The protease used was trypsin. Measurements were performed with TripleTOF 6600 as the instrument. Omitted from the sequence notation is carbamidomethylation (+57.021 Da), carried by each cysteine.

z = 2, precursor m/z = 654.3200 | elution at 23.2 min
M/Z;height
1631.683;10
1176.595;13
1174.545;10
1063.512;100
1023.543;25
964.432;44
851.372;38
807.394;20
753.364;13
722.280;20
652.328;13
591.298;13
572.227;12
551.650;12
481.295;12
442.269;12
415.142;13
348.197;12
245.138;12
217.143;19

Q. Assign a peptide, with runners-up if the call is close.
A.
1) MLVIEDCVNSK (prob. 0.99)

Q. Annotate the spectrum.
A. y3 +NSK at 348.197, y7 at 851.372, y8 +I at 964.432, y9 +V at 1063.512, y10 +L at 1176.595, b2 +ML at 245.138, a2 at 217.143

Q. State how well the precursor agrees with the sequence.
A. The calculated value is m/z 654.3203, and the resulting error is -0.5 ppm.

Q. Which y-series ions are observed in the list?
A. y3, y7, y8, y9 and y10.

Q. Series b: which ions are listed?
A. b2.